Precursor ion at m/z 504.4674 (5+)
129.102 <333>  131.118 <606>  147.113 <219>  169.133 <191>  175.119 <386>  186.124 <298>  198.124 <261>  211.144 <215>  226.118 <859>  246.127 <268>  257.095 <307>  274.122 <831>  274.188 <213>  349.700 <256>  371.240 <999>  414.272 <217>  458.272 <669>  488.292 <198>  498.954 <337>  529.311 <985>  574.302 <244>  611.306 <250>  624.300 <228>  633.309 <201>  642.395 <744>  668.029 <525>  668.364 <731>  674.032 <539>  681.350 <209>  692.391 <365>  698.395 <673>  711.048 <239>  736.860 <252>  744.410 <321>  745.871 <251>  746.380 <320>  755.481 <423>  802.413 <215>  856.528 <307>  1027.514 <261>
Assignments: y1 +R = 175.12; y2 +V = 274.19; y3 +P = 371.24; y3(2+) = 186.12; y4 +S = 458.27; y5 +A = 529.31; y6 +L = 642.40; y7 +L = 755.48; y8 +T = 856.53; y17(3+) = 674.03; y20(3+) +C(+57.02)PQ = 802.41; b2 +IC(+57.02) = 274.12; y9-18(2+) = 488.29; a2 = 246.13; int PQ-28 = 198.12; int PQ = 226.12
Ranking: {"IC(+57.02)PQPEEHRIQHHTLLASPVR": "99%"}
Mods: carbamidomethylation on C2 | Molecular formula: C109H176N36O31S | Theoretical neutral mass: 2517.3023 Da | Error: -0.7 ppm | Share of listed intensity explained: 51% | Backbone bonds with an ion: 11 of 20 | Observed mass: 2517.301 Da

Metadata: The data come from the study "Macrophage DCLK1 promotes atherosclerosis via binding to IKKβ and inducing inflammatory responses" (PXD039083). The sample comes from Homo sapiens. Sample conditions: strain: HEK293T; material: cell lysate immunoprecipitate; genotype: Flag-DCLK1 overexpression; extract: co-immunoprecipitation. Protease: trypsin. Recorded with HCD fragmentation (instrument: Q Exactive Plus).